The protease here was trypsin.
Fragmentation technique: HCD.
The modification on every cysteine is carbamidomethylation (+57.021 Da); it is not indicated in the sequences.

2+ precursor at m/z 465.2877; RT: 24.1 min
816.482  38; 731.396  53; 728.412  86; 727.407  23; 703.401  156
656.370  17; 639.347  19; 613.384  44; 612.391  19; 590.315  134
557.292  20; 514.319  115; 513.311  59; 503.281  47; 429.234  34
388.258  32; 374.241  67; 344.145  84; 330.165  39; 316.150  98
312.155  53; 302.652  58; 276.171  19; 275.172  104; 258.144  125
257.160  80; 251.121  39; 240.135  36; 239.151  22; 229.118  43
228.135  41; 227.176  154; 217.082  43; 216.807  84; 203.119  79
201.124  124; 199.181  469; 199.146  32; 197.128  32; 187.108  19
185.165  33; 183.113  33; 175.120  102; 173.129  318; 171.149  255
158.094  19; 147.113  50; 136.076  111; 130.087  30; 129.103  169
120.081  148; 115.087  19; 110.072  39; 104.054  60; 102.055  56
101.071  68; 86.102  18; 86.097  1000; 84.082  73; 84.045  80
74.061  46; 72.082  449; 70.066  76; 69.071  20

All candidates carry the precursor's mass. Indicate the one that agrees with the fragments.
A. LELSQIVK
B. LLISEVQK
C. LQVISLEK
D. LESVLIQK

The answer is B.

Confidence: 99%
Interpreted peaks: {"L/I immonium": 86.10, "a2+": 199.18, "V immonium": 72.08, "IS-CO internal": 173.13, "y1-H2O+": 129.10, "y6+": 703.40, "b2+": 227.18, "y5+": 590.32, "y2-NH3+": 258.14, "IS internal": 201.12, "y2+": 275.17, "SEV internal": 316.15, "E-H2O immonium": 84.05, "y2-H2O+": 257.16, "K-NH3 immonium": 84.08, "Q immonium": 101.07, "y3+": 374.24, "E immonium": 102.06, "ISE-H2O internal": 312.16, "y1+": 147.11, "y4+": 503.28, "EV internal": 229.12, "SE internal": 217.08, "VQ internal": 228.14, "ISE internal": 330.17, "y7+": 816.48, "ISEV internal": 429.23, "IS-H2O internal": 183.11, "y1-NH3+": 130.09}